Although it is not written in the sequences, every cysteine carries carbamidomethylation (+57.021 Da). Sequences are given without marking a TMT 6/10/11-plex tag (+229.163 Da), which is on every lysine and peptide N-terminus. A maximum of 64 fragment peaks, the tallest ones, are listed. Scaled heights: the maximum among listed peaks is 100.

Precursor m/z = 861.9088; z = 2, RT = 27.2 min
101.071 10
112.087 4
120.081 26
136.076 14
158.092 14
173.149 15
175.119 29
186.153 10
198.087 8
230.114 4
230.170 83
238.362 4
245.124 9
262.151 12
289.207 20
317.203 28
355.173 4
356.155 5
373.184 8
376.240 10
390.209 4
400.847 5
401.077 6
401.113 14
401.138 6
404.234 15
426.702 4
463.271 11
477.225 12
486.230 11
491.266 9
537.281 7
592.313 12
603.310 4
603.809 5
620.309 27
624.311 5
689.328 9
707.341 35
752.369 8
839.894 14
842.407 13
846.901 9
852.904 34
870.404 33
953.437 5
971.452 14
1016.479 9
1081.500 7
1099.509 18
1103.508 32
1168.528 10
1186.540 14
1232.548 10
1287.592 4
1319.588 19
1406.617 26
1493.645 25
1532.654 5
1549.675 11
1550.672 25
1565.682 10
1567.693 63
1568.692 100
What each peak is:
y1 +R	175.119
y2 +S	262.151
y3 +Q	390.209
y4 +F	537.281
y5 +S	624.311
y6 +Q	752.369
y8 +YT	1016.479
y9 +S	1103.508
y10 +E	1232.548
y11 +S	1319.588
y12 +S	1406.617
b1 +S	317.203
b2 +S	404.234
b3 +S	491.266
b4 +E	620.309
b5 +S	707.341
b6 +Y	870.404
b7 +T	971.452
b8 +Q	1099.509
b9 +S	1186.540
y1-NH3	158.092
y2-NH3	245.124
y3-NH3	373.184
b5-H2O	689.328
b7-H2O	953.437
b8-H2O	1081.500
b9-H2O	1168.528
a1	289.207
a2	376.240
a3	463.271
a4	592.313
a6	842.407
prec-H2O^2+	852.904
int TQ	230.114
Q immonium	101.071
R-NH3 immonium	112.087
F immonium	120.081
Y immonium	136.076
intact tag	230.170
Call: SSSESYTQSFQSR 0.99
PTMs: only the fixed ones; Mass error: -1.7 ppm; Share of listed intensity explained: 64%; Backbone bonds with an ion: 12 of 12; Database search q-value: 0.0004; Protein: Phosphatidylinositol 4-kinase type 2-alpha (Pi4k2a, Q99M64); Observed mass: 1721.803 Da

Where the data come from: The analysed material came from Rattus norvegicus. Digest: trypsin. Acquisition: HCD on Q Exactive.